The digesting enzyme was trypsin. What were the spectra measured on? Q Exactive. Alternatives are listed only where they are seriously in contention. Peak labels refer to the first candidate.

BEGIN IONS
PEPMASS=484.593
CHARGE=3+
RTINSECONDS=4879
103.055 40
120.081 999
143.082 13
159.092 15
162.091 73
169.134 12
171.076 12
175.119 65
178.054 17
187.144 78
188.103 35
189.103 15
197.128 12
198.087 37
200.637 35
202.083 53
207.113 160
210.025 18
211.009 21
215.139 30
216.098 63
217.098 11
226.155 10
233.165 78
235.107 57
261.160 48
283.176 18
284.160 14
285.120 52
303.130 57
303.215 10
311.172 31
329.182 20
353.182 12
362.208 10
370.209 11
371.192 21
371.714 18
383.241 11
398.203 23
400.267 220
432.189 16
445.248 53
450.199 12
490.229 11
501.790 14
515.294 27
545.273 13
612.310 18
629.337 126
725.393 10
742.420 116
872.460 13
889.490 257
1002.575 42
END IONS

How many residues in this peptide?
12 amino acid residues.

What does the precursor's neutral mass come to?
M = (m/z − 1.00728) × 3 = 1450.757 Da.

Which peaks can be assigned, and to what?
{"175.119": "y1 +R", "303.215": "y2 +K", "400.267": "y3 +P", "200.637": "y3++", "515.294": "y4 +D", "629.337": "y5 +N", "742.420": "y6 +I", "371.714": "y6++", "889.490": "y7 +F", "445.248": "y7++", "1002.575": "y8 +I", "501.790": "y8++", "235.107": "b2 +FS", "450.199": "b4 +NT", "383.241": "y3-NH3", "612.310": "y5-NH3", "725.393": "y6-NH3", "872.460": "y7-NH3", "217.098": "b2-H2O", "432.189": "b4-H2O", "545.273": "b5-H2O", "207.113": "a2", "187.144": "int TI-CO", "188.103": "int NT-CO", "197.128": "int TI-H2O", "198.087": "int NT-H2O", "202.083": "int SN", "215.139": "int TI", "216.098": "int NT", "226.155": "int PK", "233.165": "int IF-CO", "261.160": "int IF", "285.120": "int SNT-H2O", "303.130": "int SNT", "311.172": "int NTI-H2O", "329.182": "int NTI", "362.208": "int TIF", "490.229": "int FIND", "120.081": "imm(F)"}

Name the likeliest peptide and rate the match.
#1 FSNTIFINDPKR	confident

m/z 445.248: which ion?
m/z 445.248 is due to y7++, that is, the last 7 residues (FINDPKR), charge 2+.

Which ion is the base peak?
Peak at m/z 120.081, assigned imm(F): the immonium ion of phenylalanine.

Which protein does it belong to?
Enoyl-CoA hydratase/isomerase domain-containing protein (LtaPh_3633800, A0A640KUU3, Leishmania tarentolae), residues 249 to 260.

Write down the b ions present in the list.
b2 and b4.